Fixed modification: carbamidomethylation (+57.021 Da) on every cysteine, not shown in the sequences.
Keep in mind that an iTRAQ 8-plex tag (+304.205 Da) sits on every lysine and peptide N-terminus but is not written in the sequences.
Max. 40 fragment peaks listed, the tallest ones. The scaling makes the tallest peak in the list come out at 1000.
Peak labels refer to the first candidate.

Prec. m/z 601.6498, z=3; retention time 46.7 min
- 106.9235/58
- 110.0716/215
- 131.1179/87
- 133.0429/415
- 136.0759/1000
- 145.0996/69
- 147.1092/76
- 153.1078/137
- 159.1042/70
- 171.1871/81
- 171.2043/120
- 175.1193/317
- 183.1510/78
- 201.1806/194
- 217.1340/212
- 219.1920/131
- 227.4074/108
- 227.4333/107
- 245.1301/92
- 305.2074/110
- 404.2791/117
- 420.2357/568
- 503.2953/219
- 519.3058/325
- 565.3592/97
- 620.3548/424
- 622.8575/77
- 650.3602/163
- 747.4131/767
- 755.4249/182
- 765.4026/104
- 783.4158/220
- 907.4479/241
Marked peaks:
m/z 133.0429: C(cam) immonium
m/z 136.0759: Y immonium
m/z 175.1193: y1
m/z 217.1340: internal PF-CO
m/z 245.1301: internal PF
m/z 420.2357: b1
m/z 503.2953: y5
m/z 519.3058: b2
m/z 620.3548: b3
m/z 650.3602: y6
m/z 747.4131: y7
m/z 755.4249: a4
m/z 765.4026: b4-H2O
m/z 783.4158: b4
m/z 907.4479: y8
Sequence: DVTYICPFTGAVR [99%]
Chemical formula: C74[13C]7H127N20[15N]O23S
Calculated monoisotopic mass: 1801.9340 Da
Error: -3.5 ppm
Cleavages seen: 9 of 12
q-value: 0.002
From protein: Phosphatidylinositol-3,5-bisphosphate 3-phosphatase MTMR2 (MTMR2, A0A452EXZ6)
Protein's organism: Capra hircus
Measured neutral mass: 1801.928 Da
Order not shown by the fragments: T9-V12

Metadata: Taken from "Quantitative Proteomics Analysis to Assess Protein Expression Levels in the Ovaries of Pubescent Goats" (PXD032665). The sample was prepared from Capra hircus. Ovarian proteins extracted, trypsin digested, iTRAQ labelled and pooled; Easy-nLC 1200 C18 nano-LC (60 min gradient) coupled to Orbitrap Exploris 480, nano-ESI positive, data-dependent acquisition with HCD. Protease for the digest: trypsin.